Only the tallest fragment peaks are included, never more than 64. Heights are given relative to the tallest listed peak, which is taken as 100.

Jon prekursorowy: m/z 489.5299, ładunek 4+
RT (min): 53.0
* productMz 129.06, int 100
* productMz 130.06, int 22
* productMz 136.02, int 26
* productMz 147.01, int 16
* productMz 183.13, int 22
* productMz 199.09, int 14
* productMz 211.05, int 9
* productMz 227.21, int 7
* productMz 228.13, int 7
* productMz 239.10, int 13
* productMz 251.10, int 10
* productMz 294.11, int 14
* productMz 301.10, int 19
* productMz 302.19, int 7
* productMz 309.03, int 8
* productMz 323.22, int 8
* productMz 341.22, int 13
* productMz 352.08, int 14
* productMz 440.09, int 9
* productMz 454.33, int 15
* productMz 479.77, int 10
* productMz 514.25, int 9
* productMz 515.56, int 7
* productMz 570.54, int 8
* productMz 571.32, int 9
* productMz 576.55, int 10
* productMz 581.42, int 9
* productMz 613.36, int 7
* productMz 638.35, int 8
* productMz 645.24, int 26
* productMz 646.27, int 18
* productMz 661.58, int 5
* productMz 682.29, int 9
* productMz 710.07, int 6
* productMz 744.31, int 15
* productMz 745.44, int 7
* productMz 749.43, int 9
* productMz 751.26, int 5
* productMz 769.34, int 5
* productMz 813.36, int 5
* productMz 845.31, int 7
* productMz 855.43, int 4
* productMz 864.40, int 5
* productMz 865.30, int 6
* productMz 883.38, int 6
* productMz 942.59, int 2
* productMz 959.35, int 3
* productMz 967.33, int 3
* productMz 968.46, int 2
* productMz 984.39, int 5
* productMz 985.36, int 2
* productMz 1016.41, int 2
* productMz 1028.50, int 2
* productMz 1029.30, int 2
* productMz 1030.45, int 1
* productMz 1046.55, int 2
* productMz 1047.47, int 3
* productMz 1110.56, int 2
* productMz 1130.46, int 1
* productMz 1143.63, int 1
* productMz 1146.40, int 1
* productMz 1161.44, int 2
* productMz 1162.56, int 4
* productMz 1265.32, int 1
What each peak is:
147.01: y1
294.11: y2
645.24: y5
323.22: y5++
744.31: y6
845.31: y7
959.35: y8
1046.55: y9
1161.44: y10
581.42: y10++
864.40: y15++
576.55: y15+++
228.13: b2
440.09: b4
341.22: b6++
1110.56: b10
129.06: y1-H2O
749.43: y13-H2O++
855.43: y15-H2O++
211.05: b2-NH3
745.44: y6 M+1
Proposed sequence: KVPDKLLDSNTVTHLFK
Confidence: confident
Also possible: n/a
Chemical formula: C89H147N23O26 | Monoisotopic mass: 1954.0888 Da | Bonds covered: 11 of 16

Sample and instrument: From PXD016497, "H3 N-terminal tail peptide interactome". Taxon: Xenopus laevis. For digestion, trypsin was used. The spectra come from Orbitrap Fusion, and fragmentation was by HCD. Fragment masses are of low resolution, good to about 0.5 m/z.